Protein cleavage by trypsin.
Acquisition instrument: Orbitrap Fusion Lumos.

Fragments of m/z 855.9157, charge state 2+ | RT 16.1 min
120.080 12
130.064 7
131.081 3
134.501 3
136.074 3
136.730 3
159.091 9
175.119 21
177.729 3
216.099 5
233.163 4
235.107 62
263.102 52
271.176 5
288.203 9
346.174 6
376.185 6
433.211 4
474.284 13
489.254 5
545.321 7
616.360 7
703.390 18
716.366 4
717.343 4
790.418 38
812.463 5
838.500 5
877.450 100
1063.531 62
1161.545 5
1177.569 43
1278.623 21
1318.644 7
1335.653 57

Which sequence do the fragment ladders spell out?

The precursor ion (m/z 855.9157, charge 2+) has a neutral mass of 1709.817 Da.

y ions in order from the C-terminus, measured from water plus a proton (19.018):
y1 175.119: +156.101 = R
y2 288.203: +113.084 = L/I
y3 474.284: +186.081 = W
y4 545.321: +71.037 = A
y5 616.360: +71.039 = A
y6 703.390: +87.030 = S
y7 790.418: +87.028 = S
y8 877.450: +87.032 = S
y9 1063.531: +186.081 = W
y10 1177.569: +114.038 = N
y11 1278.623: +101.054 = T
y12 1335.653: +57.030 = G
The whole peptide (MH+) lies 375.17 above the last y ion, matching an unread stretch

b-ion series, N-terminus onward, starting at 1.007 (a proton):
b2 263.102: +262.095 = a gap (could be D + F, or M + M, in either order)
b3 376.185: +113.083 = L/I
b4 433.211: +57.026 = G

These steps get as far as <262.095>LGTNWSSSAAWLR, leaving the gaps open. Leu and Ile weigh the same, so both are written L.

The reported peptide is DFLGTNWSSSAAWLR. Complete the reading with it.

The gap of 262.095 is DF, calculated 262.095.
The whole peptide comes to 1709.816 Da, against 1709.817 measured.

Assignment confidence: secure, 99%
Peak identities:
120.080: imm F
159.091: imm W
175.119: y1+
216.099: int(TN)
235.107: a2+
263.102: b2+
271.176: y2-NH3+
288.203: y2+
376.185: b3+
433.211: b4+
474.284: y3+
545.321: y4+
616.360: y5+
703.390: y6+
716.366: y13-NH3++
790.418: y7+
877.450: y8+
1063.531: y9+
1177.569: y10+
1278.623: y11+
1335.653: y12+